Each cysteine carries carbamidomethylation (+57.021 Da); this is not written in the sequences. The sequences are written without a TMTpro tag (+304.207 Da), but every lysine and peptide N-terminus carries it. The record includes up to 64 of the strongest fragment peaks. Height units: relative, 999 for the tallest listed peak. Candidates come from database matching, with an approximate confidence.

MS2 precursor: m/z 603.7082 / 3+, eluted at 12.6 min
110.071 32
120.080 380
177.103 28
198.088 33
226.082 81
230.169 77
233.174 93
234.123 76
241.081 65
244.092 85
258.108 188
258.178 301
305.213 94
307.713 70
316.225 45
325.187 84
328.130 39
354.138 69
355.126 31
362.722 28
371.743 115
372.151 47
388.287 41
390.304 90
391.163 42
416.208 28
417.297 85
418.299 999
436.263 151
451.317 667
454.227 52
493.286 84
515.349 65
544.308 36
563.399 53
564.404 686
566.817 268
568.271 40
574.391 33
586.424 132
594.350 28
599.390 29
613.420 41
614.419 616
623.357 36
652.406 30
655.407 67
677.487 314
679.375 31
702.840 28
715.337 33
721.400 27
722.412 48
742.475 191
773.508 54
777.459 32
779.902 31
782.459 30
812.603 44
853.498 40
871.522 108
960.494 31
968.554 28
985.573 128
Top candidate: LPVQENFLLK
ID confidence: 99%
PTMs: only the fixed ones; Precursor mass error: -1.6 ppm; Bond coverage: 9 of 9; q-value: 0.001; Specificity: one end was not made by the enzyme; Stretches of unproven order: none
Assignments: 120.08 = immonium F, 226.08 = int(EN-H2O), 244.09 = int(EN), 258.11 = int(QE), 305.21 = cleaved tag, 325.19 = int(PVQ), 354.14 = int(QEN-H2O), 372.15 = int(QEN), 390.30 = a1+, 391.16 = int(ENF), 418.30 = b1+, 451.32 = y1+, 454.23 = int(PVQE), 515.35 = b2+, 564.40 = y2+, 568.27 = int(PVQEN), 586.42 = a3+, 614.42 = b3+, 677.49 = y3+, 715.34 = int(PVQENF), 742.48 = b4+, 853.50 = b5-H2O+, 871.52 = b5+, 985.57 = b6+

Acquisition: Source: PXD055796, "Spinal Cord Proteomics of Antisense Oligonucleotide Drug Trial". Source organism: Homo sapiens. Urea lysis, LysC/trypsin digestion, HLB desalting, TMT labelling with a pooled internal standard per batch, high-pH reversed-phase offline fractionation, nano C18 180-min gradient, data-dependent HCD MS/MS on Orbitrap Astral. The sample: run type: fraction series; material: spinal cord tissue; extract: high-pH reversed-phase peptide fraction; fraction: 24. Peptides were generated by digestion with trypsin. Instrument: Orbitrap Astral, HCD.